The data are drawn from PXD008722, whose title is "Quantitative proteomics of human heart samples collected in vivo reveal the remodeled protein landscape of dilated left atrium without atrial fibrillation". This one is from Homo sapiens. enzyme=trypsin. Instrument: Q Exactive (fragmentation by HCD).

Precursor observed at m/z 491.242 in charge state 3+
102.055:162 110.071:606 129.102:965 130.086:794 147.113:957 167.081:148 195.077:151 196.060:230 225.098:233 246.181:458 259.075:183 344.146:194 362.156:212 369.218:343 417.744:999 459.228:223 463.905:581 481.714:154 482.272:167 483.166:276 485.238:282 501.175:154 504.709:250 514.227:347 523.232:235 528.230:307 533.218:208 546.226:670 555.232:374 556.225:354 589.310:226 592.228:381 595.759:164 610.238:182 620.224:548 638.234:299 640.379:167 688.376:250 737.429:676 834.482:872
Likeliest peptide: EM[Oxidation]SHHPPGHTVVK - 0.99
Formula: C63H98N20O19S
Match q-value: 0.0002
From protein: Sarcoplasmic reticulum histidine-rich calcium-binding protein (HRC, P23327)
Protein's organism: Homo sapiens
Measured neutral mass: 1470.704 Da
Peak identities: 102.055 (a1) | 110.071 (imm H) | 129.102 (y1-H2O) | 130.086 (y1-NH3) | 147.113 (y1) | 225.098 (int. SH) | 246.181 (y2) | 259.075 (b2-H2O) | 344.146 (int. SHH-H2O) | 362.156 (int. SHH) | 369.218 (y7++) | 417.744 (y8++) | 483.166 (b4-H2O) | 485.238 (precursor-H2O+++) | 501.175 (b4) | 504.709 (b9-H2O++) | 555.232 (b10-H2O++) | 589.310 (y11-H2O++) | 610.238 (a5) | 620.224 (b5-H2O) | 638.234 (b5) | 640.379 (y6) | 737.429 (y7) | 834.482 (y8)